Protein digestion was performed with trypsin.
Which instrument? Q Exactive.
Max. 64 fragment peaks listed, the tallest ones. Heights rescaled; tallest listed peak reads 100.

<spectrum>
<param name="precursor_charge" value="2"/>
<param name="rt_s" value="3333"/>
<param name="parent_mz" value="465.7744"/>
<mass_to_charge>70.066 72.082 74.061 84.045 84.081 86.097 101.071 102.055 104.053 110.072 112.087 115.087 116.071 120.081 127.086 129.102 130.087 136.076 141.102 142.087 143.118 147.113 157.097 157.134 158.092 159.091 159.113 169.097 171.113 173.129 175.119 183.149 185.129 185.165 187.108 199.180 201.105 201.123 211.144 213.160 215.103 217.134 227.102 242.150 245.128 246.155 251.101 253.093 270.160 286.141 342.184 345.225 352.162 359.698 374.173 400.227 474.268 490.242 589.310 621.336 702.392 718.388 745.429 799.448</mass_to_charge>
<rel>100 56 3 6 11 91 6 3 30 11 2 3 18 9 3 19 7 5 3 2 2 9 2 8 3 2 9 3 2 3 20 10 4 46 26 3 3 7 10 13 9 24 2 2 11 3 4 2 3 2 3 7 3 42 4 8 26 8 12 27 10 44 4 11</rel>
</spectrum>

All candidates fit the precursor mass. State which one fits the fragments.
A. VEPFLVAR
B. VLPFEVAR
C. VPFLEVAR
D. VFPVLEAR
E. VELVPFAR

Answer B: VLPFEVAR. Matched fragment ions of the b and y series: 3 for A, 8 for B, 4 for C, 2 for D and 2 for E.

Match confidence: 0.99
Annotated peaks:
m/z 70.07: immonium P
m/z 72.08: immonium V
m/z 84.05: immonium E-H2O
m/z 86.10: immonium L/I
m/z 102.06: immonium E
m/z 112.09: immonium R-NH3
m/z 120.08: immonium F
m/z 143.12: int(VA-CO)
m/z 158.09: y(1)-NH3
m/z 171.11: int(VA)
m/z 175.12: y(1)
m/z 183.15: int(LP-CO)
m/z 185.17: a(2)
m/z 211.14: int(LP)
m/z 213.16: b(2)
m/z 217.13: int(PF-CO)
m/z 245.13: int(PF)
m/z 246.16: y(2)
m/z 345.23: y(3)
m/z 359.70: y(6) 2+
m/z 374.17: int(PFE)
m/z 474.27: y(4)
m/z 621.34: y(5)
m/z 718.39: y(6)